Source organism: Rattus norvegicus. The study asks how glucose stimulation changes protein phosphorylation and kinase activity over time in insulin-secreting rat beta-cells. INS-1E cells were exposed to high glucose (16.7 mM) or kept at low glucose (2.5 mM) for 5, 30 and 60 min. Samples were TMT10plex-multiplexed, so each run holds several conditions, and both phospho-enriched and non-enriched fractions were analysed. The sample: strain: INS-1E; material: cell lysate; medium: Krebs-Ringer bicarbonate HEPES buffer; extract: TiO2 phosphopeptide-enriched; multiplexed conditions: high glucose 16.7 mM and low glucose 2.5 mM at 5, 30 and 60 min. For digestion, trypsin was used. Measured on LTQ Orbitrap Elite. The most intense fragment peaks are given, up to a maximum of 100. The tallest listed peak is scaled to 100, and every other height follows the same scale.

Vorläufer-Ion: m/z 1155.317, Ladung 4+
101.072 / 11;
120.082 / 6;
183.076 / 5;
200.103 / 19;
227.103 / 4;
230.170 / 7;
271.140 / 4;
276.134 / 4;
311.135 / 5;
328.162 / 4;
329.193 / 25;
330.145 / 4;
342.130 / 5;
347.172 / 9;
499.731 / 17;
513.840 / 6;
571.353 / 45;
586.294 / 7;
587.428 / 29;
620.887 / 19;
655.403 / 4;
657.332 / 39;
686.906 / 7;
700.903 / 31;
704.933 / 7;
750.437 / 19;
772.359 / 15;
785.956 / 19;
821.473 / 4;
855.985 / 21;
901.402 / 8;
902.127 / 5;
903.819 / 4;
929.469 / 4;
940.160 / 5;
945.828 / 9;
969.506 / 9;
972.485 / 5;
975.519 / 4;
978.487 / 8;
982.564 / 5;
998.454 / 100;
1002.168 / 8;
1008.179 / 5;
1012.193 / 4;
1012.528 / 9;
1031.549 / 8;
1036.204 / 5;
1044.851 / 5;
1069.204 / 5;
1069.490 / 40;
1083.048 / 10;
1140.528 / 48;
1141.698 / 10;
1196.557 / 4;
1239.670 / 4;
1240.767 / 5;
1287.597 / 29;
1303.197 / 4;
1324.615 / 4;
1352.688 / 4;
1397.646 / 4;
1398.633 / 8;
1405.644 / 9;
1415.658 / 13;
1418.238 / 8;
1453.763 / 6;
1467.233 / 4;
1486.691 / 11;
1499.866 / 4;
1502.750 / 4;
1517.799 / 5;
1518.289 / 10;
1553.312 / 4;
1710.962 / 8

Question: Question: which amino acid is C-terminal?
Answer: R = arginine.

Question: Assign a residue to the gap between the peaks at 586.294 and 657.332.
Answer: Between the peaks lies a gap of 71.038, matching alanine (A), for which the residue mass is 71.037.

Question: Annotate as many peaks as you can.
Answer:
  329.193 y3 +GPR
  586.294 y6 +GAE
  657.332 y7 +A
  772.359 y8 +D
  901.402 y9 +E
  998.454 y10 +P
  499.731 y10^2+
  1069.490 y11 +A
  1140.528 y12 +A
  1287.597 y13 +F
  1415.658 y14 +Q
  1486.691 y15 +A
  1405.644 y27^2+
  587.428 b1 +[TMT6plex]-K[TMT6plex]
  513.840 b5^2+
  1141.698 b6 +D
  571.353 b6^2+
  1240.767 b7 +V
  620.887 b7^2+
  700.903 b8^2+ +C[Carbamidomethyl]
  1499.866 b9 +V
  750.437 b9^2+
  785.956 b10^2+ +A
  821.473 b11^2+ +A
  1031.549 b14^2+ +S[Phospho]PR
  1467.233 b22^2+
  978.487 b22^3+
  1502.750 b23^2+ +A
  1002.168 b23^3+
  1044.851 b24^3+ +Q
  1397.646 y14-18
  1398.633 y14-17
  1710.962 b12-98
  855.985 b12-98^2+
  982.564 b14-98^2+
  1303.197 b20-98^2+
  1418.238 b22-98^2+
  1453.763 b23-98^2+
  1517.799 b24-98^2+
  1553.312 b25-98^2+
  200.103 AQ internal
  227.103 PE internal
  271.140 AQA internal
  276.134 QF internal
  328.162 QAQ internal
  342.130 PED internal
  347.172 AQF internal
  101.072 imm Q
  120.082 imm F
  230.170 intact tag
  1518.289 b24-98^2+ iso1

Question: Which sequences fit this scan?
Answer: [TMT6plex]-K[TMT6plex]PTLQDVC[Carbamidomethyl]VAAS[Phospho]PRPGTEEQTEAQAQFAAPEDAGAEGPR - high